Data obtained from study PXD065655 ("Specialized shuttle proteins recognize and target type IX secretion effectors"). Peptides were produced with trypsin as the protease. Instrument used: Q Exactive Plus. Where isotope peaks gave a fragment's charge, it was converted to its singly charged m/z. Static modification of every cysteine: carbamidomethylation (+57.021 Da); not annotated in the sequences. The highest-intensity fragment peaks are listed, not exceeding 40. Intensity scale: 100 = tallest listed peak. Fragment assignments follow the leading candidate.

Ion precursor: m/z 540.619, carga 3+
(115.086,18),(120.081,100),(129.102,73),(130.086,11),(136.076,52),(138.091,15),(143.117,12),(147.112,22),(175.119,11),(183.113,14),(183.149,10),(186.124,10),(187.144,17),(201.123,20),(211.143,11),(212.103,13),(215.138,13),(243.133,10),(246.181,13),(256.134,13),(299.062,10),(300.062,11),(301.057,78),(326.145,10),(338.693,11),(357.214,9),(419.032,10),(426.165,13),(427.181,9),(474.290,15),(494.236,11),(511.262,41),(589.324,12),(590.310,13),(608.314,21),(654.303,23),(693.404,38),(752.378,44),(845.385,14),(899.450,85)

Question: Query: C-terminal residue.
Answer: Lysine [K].

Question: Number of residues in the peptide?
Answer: Residues: 14.

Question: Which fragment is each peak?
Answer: 147.112: y1 | 246.181: y2 | 474.290: y4 | 589.324: y5 | 752.378: y6 | 899.450: y7 | 186.124: b2 | 511.262: b5 | 256.134: b5 2+ | 608.314: b6 | 129.102: y1-H2O | 130.086: y1-NH3 | 357.214: y3-H2O | 494.236: b5-NH3 | 183.149: internal PL-CO | 211.143: internal PL | 212.103: internal NP | 326.145: internal NPN | 426.165: internal FYD | 120.081: imm F | 136.076: imm Y

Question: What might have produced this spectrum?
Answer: GKNPNPLFYDVEVK (99%)

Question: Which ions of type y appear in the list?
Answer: y1, y2, y4, y5, y6 and y7.

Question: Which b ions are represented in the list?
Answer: b2, b5 and b6.

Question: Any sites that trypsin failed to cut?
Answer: The peptide has 1, after K2.